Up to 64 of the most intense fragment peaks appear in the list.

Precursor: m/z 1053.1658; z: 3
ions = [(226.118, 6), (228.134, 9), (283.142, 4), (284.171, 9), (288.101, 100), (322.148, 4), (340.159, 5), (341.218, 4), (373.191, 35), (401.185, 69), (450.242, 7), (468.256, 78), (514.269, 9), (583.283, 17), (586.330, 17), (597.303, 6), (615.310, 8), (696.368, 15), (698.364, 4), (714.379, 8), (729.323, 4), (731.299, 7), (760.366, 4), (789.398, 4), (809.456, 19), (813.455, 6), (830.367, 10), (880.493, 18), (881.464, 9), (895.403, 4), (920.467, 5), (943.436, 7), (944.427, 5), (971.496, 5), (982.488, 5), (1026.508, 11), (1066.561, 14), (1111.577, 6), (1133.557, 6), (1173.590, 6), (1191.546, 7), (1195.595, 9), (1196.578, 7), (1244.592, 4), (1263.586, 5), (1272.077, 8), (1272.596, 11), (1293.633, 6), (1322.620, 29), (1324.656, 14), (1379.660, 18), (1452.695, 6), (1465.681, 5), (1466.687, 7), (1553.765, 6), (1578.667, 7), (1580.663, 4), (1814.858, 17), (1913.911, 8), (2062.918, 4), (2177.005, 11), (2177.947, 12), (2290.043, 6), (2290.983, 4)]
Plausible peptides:
* [Acetyl]-MNLITYDDVHVNFTQEEWALLDPSHK: 0.99
PTMs: acetylation on the N-terminus
Formula: C142H209N35O45S
Theoretical neutral mass: 3156.4863 Da
Bond coverage: 17 of 25
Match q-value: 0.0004
Order not fixed by the main ion series: M1-N2, Y6-H10, N12-F13, P23-S24, H25-K26
Fragment assignments: y2 at 284.17, y4 at 468.26, y5 at 583.28, y6 at 696.37, y7 at 809.46, y8 at 880.49, y9 at 1066.56, y10 at 1195.60, y11 at 1324.66, y12 at 1452.70, y13 at 1553.77, y15 at 1814.86, y16 at 1913.91, y21++ at 1272.08, y22++ at 1322.62, b2 at 288.10, b3 at 401.19, b4 at 514.27, b5 at 615.31, y4-H2O at 450.24, y4-NH3++ at 226.12, y5-H2O++ at 283.14, y21-NH3++ at 1263.59, b5-H2O at 597.30, b6-H2O at 760.37, a3 at 373.19, internal-NL at 228.13, internal-PSH at 322.15, internal-NLI at 341.22

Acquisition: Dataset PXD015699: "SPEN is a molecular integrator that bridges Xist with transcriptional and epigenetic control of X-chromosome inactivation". Material from Mus musculus was analysed. The protease used was trypsin. Mass spectrometer: Q Exactive HF-X. Fragmentation method: HCD.